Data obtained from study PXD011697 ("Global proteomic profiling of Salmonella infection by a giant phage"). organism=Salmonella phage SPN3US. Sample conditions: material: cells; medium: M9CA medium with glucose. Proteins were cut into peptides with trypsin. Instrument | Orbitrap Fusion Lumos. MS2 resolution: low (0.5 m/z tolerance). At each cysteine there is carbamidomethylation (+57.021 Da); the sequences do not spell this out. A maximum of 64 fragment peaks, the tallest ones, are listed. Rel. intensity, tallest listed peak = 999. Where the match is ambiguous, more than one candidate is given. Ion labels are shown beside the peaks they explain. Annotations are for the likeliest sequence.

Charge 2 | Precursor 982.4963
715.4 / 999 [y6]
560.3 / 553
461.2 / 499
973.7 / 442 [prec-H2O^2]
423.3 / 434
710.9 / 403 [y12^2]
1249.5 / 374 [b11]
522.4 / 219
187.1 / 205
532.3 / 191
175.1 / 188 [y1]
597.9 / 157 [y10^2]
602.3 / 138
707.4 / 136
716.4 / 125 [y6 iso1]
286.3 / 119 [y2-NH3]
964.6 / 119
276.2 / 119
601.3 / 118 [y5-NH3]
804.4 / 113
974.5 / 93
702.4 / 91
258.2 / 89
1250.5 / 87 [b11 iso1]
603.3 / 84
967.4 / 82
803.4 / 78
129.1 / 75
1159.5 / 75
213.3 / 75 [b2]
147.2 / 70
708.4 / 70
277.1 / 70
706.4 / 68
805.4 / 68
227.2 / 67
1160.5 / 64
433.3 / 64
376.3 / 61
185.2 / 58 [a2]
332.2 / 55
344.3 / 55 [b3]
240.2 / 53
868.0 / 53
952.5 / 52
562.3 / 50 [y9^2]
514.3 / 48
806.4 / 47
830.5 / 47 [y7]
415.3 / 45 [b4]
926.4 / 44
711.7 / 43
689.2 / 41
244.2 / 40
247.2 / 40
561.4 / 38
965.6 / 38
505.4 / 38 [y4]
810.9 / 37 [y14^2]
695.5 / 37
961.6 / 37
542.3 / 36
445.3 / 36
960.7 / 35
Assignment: LVMAEPEAHRDPLAMQR, 0.99
Mods: none; Monoisotopic mass: 1962.9768 Da; Precursor mass error: +0.6 ppm; Intensity explained: 42%; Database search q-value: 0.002; Residues whose order the peaks leave open: L1-V2, P6-E7, H9-R10, P12-L13, A14-Q16